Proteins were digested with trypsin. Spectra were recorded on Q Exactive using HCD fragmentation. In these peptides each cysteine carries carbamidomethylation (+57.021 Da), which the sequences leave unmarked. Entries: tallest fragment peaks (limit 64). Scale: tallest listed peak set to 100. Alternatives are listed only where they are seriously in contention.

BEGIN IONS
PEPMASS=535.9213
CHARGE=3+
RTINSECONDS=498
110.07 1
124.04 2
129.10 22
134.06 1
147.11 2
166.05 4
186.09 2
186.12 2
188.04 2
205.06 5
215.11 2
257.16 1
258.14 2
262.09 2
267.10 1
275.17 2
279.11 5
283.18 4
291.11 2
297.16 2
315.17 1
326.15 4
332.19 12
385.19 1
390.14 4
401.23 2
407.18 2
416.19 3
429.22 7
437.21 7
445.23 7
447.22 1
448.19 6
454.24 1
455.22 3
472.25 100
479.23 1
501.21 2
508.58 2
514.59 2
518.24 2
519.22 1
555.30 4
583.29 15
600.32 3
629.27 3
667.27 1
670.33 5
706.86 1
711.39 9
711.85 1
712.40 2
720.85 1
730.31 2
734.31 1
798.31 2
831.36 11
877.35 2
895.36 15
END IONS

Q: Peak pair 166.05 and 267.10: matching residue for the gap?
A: The interval measures 101.05 and matches threonine (T), residue mass 101.05.

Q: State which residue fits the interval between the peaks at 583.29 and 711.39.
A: The observed gap, 128.10, agrees with the residue mass of lysine (K), 128.09.

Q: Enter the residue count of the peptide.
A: The peptide is 14 residues long.

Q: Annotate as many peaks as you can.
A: {"583.29": "b6", "895.36": "y7", "831.36": "y7-CH4SO", "711.39": "b7", "429.22": "b4", "448.19": "y7^2", "670.33": "b12^2", "283.18": "int. PGK", "555.30": "a6", "166.05": "y1", "629.27": "int. PMRED", "416.19": "y7-CH4SO^2", "514.59": "prec-CH4SO^3", "798.31": "y6", "877.35": "y7-H2O", "401.23": "a4", "215.11": "b4^2", "730.31": "int. PMREDT", "711.85": "b13-H2O^2", "720.85": "b13^2", "267.10": "y2", "667.27": "y5", "734.31": "y6-CH4SO"}

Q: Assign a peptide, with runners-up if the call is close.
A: GRNTPGKPMREDTM[Oxidation]
Estimated confidence: 0.99

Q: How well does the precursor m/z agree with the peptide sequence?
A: The calculated m/z comes out at 535.9206, for an error of +1.3 ppm.

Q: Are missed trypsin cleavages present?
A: 2 (after R2 and R10).